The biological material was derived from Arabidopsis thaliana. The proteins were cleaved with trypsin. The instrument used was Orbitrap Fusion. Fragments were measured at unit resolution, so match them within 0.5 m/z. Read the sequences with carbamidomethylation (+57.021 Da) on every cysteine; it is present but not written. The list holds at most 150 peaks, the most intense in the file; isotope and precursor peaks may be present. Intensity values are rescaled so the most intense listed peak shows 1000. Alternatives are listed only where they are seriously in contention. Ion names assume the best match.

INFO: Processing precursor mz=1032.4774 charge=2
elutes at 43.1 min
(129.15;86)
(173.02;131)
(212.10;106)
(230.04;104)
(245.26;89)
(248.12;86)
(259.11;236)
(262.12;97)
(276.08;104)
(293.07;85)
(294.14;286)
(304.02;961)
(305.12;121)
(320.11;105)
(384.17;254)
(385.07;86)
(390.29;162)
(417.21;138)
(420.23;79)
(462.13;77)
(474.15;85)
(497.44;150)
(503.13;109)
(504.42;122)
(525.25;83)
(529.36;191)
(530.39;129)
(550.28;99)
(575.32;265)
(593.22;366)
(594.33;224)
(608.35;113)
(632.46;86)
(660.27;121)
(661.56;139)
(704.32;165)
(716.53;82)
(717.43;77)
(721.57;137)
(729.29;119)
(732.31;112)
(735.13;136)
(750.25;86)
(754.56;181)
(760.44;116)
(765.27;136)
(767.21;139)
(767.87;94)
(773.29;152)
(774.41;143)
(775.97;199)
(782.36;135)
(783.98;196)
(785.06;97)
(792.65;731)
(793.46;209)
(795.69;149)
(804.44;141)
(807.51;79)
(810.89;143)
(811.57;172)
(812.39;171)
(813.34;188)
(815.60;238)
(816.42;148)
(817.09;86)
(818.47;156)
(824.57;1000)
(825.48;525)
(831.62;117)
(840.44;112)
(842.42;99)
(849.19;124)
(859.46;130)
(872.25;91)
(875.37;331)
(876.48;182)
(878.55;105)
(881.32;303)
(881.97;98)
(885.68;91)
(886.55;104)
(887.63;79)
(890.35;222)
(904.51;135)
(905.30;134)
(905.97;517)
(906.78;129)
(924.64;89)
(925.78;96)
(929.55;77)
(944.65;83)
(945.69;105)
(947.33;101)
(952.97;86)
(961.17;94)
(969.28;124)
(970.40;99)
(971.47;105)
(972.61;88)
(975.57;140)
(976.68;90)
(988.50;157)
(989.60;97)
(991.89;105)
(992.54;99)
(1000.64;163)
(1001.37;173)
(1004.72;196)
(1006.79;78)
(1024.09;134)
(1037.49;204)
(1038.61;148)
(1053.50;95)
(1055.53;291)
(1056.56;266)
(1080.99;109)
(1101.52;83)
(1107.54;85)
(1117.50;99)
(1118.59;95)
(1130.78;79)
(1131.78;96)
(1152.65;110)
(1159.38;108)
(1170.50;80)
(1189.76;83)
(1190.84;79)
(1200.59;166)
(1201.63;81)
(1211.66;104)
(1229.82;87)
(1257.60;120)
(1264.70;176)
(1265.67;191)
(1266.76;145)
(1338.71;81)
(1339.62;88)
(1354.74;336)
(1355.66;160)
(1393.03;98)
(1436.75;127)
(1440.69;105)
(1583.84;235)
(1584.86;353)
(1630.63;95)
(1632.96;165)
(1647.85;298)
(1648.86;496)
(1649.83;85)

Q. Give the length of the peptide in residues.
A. Number of residues: 19.

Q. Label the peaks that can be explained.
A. 824.57 = y15++, 304.02 = b3, 593.22 = y5, 875.37 = y8, 881.32 = y16++, 1647.85 = y15, 294.14 = y2, 876.48 = y8 isotope, 1264.70 = y11, 704.32 = y6-NH3, 988.50 = y9, 818.47 = y7, 417.21 = b4, 782.36 = b8-H2O, 173.02 = b2, 1436.75 = y13, 971.47 = y9-NH3, 276.08 = a3 or y2-H2O, 947.33 = b9, 1117.50 = y10, 989.60 = y9 isotope, 929.55 = b9-H2O

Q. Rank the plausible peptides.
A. DGMLPNGDFELGPKPSDM(ox)K
How sure: 0.99

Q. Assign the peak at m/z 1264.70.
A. m/z: 1264.70 | Ion: y11 | Description: the last 11 residues (FELGPKPSDMK), charge 1+

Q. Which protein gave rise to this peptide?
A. Protein DUF642 L-GALACTONO-1,4-LACTONE-RESPONSIVE GENE 2 (DGR2, Q94F20), residues 28 to 46 (shared; other genes: 2).